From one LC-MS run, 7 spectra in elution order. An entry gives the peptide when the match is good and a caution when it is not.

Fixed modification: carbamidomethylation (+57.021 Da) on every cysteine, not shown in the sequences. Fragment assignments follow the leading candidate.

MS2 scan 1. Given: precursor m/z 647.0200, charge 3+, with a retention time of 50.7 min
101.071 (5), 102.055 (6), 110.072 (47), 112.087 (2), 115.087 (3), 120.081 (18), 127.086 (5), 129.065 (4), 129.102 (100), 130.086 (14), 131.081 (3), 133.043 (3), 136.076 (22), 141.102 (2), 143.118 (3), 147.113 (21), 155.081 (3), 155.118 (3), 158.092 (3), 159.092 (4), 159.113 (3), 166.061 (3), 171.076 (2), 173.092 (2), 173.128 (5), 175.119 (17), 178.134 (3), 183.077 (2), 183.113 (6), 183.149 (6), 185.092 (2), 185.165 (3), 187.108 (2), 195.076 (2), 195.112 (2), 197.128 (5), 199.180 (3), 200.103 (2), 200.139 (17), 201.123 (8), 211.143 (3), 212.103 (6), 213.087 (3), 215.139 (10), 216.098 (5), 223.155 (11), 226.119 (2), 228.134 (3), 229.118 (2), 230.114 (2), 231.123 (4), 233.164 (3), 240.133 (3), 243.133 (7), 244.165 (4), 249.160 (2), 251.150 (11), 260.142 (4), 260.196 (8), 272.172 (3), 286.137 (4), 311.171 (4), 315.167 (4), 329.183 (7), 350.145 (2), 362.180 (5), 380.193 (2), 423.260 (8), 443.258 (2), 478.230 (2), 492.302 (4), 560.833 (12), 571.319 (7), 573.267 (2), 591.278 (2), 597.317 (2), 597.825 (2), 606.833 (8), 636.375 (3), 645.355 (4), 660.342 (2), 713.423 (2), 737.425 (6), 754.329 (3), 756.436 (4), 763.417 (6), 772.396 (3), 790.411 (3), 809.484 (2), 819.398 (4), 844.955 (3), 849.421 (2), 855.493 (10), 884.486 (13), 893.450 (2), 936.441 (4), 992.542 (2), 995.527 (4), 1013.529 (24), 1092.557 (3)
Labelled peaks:
129.10 → y1-H2O
1013.53 → y8
136.08 → Y immonium
147.11 → y1
120.08 → F immonium
130.09 → y1-NH3
884.49 → y7
260.20 → y2
423.26 → y3
606.83 → y10 2+
329.18 → internal AKE
571.32 → y9 2+
737.43 → y6
102.06 → a1
311.17 → internal AKE-H2O
315.17 → internal TNV
995.53 → y8-H2O
636.38 → y5
597.83 → y10-H2O 2+
112.09 → R-NH3 immonium
183.08 → b2-H2O
173.09 → a2
478.23 → internal TNVY
Best match: EAELGARAKEFTNVYIK
Probability correct: 0.90

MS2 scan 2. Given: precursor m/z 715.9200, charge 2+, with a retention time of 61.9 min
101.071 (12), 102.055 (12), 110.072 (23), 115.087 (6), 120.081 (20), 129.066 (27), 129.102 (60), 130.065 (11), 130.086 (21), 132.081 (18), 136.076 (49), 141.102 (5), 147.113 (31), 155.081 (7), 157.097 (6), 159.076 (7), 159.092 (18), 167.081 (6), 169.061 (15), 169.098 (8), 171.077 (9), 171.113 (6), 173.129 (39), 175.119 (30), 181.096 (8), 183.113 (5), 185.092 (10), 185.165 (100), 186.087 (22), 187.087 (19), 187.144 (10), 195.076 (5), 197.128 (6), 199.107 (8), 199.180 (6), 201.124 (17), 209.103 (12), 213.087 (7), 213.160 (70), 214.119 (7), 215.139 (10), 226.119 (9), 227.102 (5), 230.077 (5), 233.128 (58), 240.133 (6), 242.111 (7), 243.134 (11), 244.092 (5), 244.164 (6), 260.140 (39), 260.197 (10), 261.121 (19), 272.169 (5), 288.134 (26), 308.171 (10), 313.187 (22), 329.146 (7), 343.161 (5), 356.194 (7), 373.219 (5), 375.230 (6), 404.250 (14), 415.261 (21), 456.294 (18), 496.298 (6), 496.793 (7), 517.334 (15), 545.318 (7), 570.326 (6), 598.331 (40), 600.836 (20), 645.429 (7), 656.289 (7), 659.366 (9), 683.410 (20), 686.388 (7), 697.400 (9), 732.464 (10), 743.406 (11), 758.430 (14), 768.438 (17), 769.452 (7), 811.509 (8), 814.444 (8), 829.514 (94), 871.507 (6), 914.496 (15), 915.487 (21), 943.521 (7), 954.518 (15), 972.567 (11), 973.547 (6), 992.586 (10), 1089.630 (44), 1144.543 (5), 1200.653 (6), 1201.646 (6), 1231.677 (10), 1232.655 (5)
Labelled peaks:
185.17 → a2
829.51 → y8
213.16 → b2
129.10 → y1-H2O
136.08 → Y immonium
1089.63 → y10
147.11 → y1
313.19 → internal PSK
415.26 → y8 2+
130.09 → y1-NH3
600.84 → y11-H2O 2+
914.50 → b8
517.33 → y5
404.25 → y4
102.06 → E immonium
992.59 → y9
732.46 → y7
260.20 → y2
811.51 → y8-H2O
645.43 → y6
545.32 → y10 2+
496.79 → y9 2+
686.39 → internal PYPSKL
570.33 → internal PSKLSG
1201.65 → y11-NH3
1200.65 → y11-H2O
Best match: VLEPYPSKLSGLK
Probability correct: 0.99

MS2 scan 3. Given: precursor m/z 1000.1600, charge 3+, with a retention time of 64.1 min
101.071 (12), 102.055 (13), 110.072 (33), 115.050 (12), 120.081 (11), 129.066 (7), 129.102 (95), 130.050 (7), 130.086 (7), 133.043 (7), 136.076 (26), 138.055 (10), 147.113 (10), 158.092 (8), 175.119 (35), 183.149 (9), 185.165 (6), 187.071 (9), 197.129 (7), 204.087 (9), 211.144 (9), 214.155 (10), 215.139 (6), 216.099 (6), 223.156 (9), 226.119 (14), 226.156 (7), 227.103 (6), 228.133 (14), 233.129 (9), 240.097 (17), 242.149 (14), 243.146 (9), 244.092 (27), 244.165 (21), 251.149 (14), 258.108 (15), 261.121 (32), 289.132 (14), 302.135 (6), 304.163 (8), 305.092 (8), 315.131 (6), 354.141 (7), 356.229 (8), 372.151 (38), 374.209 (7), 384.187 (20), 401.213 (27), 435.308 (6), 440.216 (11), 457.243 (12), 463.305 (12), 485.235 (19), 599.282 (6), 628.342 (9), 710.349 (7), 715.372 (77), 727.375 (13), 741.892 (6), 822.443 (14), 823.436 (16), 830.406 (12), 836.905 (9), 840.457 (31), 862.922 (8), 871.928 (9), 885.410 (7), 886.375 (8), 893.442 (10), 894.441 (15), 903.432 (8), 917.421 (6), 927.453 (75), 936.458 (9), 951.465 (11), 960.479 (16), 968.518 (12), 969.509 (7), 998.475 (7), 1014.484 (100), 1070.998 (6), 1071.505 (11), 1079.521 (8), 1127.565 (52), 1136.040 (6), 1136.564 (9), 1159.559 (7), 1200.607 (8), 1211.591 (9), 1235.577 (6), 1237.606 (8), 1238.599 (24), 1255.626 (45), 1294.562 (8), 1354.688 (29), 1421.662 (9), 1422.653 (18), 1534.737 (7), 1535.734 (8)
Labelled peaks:
1014.48 → y10
715.37 → y7
927.45 → y9
1127.57 → y11
1255.63 → y12
372.15 → b4
175.12 → y1
840.46 → b8
1354.69 → y13
401.21 → y3
244.09 → b3
1238.60 → y12-NH3
384.19 → y3-NH3
485.24 → b5
240.10 → internal EQ-H2O
823.44 → b8-NH3
258.11 → internal EQ
289.13 → internal CK
242.15 → internal QI
228.13 → internal IN
822.44 → b8-H2O
727.38 → b7
102.06 → E immonium
968.52 → b9
115.05 → b2
101.07 → Q immonium
830.41 → y8
457.24 → a5
951.47 → y18 2+
1071.51 → y20-NH3 2+ isotope
214.16 → internal QI-CO
871.93 → b16 2+
628.34 → y6
1211.59 → b11
187.07 → internal GE
243.15 → internal NK
211.14 → internal LP
183.15 → internal LP-CO
356.23 → internal INK
305.09 → internal SGC
1237.61 → y12-H2O
304.16 → y2
1079.52 → y20 2+
862.92 → b16-H2O 2+
158.09 → y1-NH3
710.35 → b7-NH3
133.04 → C(cam) immonium
354.14 → b4-H2O
599.28 → b6
1136.04 → y21 2+
216.10 → a3
227.10 → internal PE
1071.00 → y20-NH3 2+
741.89 → y14 2+
315.13 → internal GEQ
Best match: GGEQINKIQQDSGCKVQISPDSGGLPER at M+1
Probability correct: 0.90

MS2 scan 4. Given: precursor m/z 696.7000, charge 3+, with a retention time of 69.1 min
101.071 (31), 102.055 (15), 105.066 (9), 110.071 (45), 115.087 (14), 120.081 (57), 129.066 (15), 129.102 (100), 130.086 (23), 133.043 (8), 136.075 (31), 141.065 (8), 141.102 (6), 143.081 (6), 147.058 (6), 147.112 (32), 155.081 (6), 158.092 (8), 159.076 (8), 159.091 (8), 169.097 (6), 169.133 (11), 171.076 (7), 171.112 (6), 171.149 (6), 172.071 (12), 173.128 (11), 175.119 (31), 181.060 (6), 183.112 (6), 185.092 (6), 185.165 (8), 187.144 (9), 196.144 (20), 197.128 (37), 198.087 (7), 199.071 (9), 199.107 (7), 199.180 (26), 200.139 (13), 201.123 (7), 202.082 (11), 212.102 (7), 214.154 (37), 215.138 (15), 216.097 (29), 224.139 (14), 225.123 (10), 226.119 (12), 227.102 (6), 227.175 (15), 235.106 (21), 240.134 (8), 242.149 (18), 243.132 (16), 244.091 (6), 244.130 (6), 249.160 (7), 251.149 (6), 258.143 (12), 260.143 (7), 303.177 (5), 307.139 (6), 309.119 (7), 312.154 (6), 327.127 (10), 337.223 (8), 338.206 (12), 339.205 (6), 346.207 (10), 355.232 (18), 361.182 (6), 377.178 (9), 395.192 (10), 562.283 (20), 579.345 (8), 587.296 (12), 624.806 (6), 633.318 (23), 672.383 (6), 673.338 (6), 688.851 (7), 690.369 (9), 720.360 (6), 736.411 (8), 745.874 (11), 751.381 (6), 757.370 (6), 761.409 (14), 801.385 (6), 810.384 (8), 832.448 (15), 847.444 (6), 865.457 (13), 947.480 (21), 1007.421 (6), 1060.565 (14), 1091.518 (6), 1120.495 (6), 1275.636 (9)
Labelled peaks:
129.10 → y1-H2O
214.15 → a2
147.11 → y1
101.07 → a1
130.09 → y1-NH3
947.48 → y9
562.28 → y5
242.15 → b2
355.23 → b3
102.06 → E immonium
832.45 → y8
224.14 → b2-H2O
761.41 → y7
1060.57 → y10
258.14 → y2-NH3
338.21 → b3-NH3
745.87 → y14 2+
225.12 → b2-NH3
346.21 → y3
1275.64 → y12
690.37 → y6
337.22 → b3-H2O
810.38 → y15 2+
579.35 → b5-H2O
801.39 → y15-H2O 2+
Best match: QLLLESQSQLDAAKSEAQK at M+1
Probability correct: 0.70
Lower-ranked matches: QLLLESQ(+0.98)SQLDAAKSEAQK (0.15); something else (0.15)
Deamidation and a 13C precursor both add about 1 Da.

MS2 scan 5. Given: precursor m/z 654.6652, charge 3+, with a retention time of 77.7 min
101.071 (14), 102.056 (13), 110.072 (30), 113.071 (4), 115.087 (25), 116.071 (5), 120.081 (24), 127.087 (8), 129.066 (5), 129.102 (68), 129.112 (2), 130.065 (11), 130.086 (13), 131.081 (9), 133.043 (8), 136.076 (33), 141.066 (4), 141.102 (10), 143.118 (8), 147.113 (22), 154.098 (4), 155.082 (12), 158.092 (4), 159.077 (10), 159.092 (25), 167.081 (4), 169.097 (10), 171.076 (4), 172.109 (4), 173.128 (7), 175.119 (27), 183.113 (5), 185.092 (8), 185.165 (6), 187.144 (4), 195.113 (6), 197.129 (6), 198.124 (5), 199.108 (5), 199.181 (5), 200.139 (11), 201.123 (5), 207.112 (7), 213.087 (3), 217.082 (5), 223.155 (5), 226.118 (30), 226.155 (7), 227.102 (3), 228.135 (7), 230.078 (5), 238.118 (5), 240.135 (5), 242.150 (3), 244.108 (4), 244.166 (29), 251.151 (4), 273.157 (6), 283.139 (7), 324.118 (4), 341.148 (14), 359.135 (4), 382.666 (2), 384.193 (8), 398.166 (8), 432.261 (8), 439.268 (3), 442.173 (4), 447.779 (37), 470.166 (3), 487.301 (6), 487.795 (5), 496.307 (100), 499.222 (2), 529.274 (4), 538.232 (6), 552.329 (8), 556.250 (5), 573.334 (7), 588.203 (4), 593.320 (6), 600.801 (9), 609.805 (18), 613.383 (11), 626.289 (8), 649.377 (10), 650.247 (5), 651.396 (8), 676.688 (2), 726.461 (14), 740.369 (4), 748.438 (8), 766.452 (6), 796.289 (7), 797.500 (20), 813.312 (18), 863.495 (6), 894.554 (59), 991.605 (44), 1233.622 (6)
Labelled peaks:
496.31 → y9 2+
129.10 → y1-H2O
894.55 → y8
991.61 → y9
447.78 → y8 2+
244.17 → y2
159.09 → W immonium
147.11 → y1
797.50 → y7
341.15 → internal PQN(+0.98)
101.07 → Q immonium
726.46 → y6
130.09 → y1-NH3
613.38 → y5
649.38 → internal PPALNR
159.08 → b2
131.08 → a2
651.40 → internal PALNRV
552.33 → internal PALNR
398.17 → internal GPQN(+0.98)
384.19 → b4
283.14 → internal GPQ
228.14 → a3
226.16 → y2-H2O
487.80 → y9-NH3 2+
238.12 → b3-H2O
141.07 → b2-H2O
359.14 → internal N(+0.98)GW
439.27 → y8-NH3 2+
129.11 → R immonium
Best match: TGPQN(+0.98)GWNDPPALNRVPK
Probability correct: 0.85
Lower-ranked matches: TGPQNGWN(+0.98)DPPALNRVPK (0.10)
Localization is not certain.

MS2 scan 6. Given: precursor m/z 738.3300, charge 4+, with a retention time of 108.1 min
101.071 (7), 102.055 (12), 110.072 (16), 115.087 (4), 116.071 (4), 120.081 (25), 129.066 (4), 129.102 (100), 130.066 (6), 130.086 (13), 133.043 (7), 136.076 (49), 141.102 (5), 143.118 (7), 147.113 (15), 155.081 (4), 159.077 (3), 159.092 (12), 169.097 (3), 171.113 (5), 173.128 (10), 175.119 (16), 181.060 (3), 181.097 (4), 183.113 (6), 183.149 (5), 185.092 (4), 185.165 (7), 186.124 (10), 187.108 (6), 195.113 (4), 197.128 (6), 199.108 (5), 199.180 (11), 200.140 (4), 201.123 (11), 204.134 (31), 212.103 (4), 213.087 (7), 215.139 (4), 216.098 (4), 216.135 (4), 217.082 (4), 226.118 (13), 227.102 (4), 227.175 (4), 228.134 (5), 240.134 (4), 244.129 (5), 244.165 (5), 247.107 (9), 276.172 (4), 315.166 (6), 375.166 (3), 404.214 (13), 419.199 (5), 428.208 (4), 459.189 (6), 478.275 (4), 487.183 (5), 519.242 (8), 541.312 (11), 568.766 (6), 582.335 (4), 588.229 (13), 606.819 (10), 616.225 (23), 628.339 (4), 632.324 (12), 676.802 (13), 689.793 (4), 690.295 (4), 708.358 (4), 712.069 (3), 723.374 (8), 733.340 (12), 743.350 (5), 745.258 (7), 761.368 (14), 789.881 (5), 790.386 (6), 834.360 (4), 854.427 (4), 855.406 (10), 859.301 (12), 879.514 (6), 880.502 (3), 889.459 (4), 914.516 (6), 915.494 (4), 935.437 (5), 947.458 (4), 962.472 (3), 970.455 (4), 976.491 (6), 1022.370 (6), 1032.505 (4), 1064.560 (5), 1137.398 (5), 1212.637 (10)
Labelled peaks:
129.10 → y1-H2O
136.08 → Y immonium
204.13 → y2
147.11 → y1
761.37 → y7
404.21 → y4
130.09 → y1-NH3
676.80 → y12 2+
102.06 → E immonium
733.34 → y13 2+
632.32 → y6
186.12 → y2-H2O
519.24 → y5
101.07 → Q immonium
133.04 → C(cam) immonium
790.39 → y14 2+ isotope
568.77 → y10 2+
976.49 → y9
187.11 → y2-NH3
315.17 → y3-H2O
789.88 → y14 2+
743.35 → y19 3+
889.46 → y8
834.36 → b13-H2O 2+
Best match: (+42.01)-QYMEEENYDKIISECSKEIDAEGK
Probability correct: 0.99

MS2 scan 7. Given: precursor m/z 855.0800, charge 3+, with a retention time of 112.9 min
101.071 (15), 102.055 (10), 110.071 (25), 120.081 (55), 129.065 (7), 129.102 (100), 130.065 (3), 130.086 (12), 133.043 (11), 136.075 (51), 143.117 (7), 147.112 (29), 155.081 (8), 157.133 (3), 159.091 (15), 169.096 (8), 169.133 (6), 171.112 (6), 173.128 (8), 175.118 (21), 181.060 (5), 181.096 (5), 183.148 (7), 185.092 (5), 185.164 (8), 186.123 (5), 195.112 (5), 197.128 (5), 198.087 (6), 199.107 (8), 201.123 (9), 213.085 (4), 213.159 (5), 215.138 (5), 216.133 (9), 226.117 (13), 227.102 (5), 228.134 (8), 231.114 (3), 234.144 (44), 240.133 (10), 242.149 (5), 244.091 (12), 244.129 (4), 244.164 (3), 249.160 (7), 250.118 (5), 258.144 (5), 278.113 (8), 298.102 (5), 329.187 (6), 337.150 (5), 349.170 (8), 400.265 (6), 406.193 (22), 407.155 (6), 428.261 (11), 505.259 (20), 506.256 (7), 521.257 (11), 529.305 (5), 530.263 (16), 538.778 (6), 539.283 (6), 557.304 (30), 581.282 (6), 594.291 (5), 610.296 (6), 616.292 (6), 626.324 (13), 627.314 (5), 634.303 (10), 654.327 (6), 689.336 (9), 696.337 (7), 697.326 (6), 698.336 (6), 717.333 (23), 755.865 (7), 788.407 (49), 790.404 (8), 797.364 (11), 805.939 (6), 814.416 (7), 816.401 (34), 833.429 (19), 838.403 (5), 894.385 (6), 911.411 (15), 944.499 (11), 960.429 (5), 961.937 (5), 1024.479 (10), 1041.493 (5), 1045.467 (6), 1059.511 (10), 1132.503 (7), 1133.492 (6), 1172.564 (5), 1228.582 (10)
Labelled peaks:
129.10 → y1-H2O
120.08 → F immonium
136.08 → Y immonium
788.41 → a7
234.14 → y2
816.40 → b7
557.30 → b5
147.11 → y1
717.33 → b6
406.19 → y4
505.26 → y5
530.26 → b9 2+
911.41 → y8
101.07 → Q immonium
244.09 → internal DQ
130.09 → y1-NH3
133.04 → C(cam) immonium
797.36 → y7
428.26 → b4
944.50 → b8
521.26 → b9-H2O 2+
1228.58 → y11
102.06 → E immonium
634.30 → y6
1059.51 → b9
689.34 → a6
216.13 → y2-H2O
201.12 → internal TV
278.11 → internal NY
228.13 → internal IN
173.13 → internal TV-CO
349.17 → y3
696.34 → b12 2+
407.16 → internal NYE
400.27 → a4
616.29 → y6-H2O
894.39 → y8-NH3
594.29 → b10 2+
250.12 → internal NY-CO
529.31 → a5
244.13 → y5-H2O 2+
Best match: RATVECVKDQFGFINYEVGDSK at M+1
Probability correct: 0.90

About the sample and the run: Sample origin: Homo sapiens. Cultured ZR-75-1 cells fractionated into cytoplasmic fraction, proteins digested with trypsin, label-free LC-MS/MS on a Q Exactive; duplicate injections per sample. Protease used: trypsin. These are HCD spectra.